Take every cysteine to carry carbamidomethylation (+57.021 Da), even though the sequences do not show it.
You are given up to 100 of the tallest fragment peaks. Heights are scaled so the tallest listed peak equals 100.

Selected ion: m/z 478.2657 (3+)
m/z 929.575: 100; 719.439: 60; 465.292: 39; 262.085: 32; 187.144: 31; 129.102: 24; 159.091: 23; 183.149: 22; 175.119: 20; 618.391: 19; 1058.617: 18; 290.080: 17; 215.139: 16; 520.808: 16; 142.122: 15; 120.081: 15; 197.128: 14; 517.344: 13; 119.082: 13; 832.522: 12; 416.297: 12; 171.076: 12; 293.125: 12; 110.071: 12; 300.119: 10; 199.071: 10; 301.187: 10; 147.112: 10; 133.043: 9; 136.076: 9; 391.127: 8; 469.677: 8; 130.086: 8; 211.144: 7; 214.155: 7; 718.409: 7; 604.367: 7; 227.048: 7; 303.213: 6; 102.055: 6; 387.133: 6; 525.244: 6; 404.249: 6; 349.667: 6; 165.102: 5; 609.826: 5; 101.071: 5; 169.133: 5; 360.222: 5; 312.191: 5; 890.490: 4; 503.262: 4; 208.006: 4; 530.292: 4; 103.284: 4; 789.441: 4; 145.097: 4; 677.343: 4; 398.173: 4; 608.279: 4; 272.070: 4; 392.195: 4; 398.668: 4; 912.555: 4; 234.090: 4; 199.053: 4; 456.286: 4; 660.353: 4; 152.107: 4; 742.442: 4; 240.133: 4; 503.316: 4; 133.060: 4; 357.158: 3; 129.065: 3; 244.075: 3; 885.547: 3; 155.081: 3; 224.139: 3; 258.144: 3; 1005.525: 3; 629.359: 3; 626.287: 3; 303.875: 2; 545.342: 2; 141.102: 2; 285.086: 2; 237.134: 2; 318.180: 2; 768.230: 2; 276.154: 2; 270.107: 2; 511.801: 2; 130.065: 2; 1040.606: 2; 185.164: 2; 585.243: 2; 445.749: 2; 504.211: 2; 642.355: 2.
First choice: ITCEPITTTLKR (near certain, 99%)
Modifications: only the fixed ones
Intensity explained: 60%
Backbone bonds with an ion: 11 of 11
Protein match: Sodium channel protein type 7 subunit alpha (SCN7A, Q01118)
Position in protein: 1611-1622
Species: Homo sapiens
Stretches of unproven order: none
Fragment assignments: 929.575 y8+, 719.439 y6+, 465.292 y8++, 262.085 internal TC, 187.144 a2+, 183.149 internal PI-CO, 175.119 y1+, 618.391 y5+, 1058.617 y9+, 290.080 internal CE, 215.139 b2+, 520.808 y9-H2O++, 197.128 b2-H2O+, 517.344 y4+, 832.522 y7+, 416.297 y3+, 301.187 y5-NH3++, 133.043 C(cam) immonium, 391.127 internal TCE, 211.144 internal PI, 303.213 y2+, 102.055 E immonium, 387.133 internal CEP, 609.826 y10++, 360.222 y6++, 312.191 internal PIT, 272.070 internal CE-H2O, 912.555 y8-NH3+, 234.090 internal TC-CO, 456.286 y8-H2O++, 660.353 y11++, 357.158 b3-H2O+, 244.075 internal TC-H2O, 1040.606 y9-H2O+, 504.211 b4+

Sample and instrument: Source species: Homo sapiens. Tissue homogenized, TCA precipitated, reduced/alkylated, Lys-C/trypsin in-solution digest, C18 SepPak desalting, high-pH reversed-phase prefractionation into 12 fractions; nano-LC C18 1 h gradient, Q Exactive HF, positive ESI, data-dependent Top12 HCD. The protein sample was treated with trypsin for digestion. Fragmentation was done with HCD.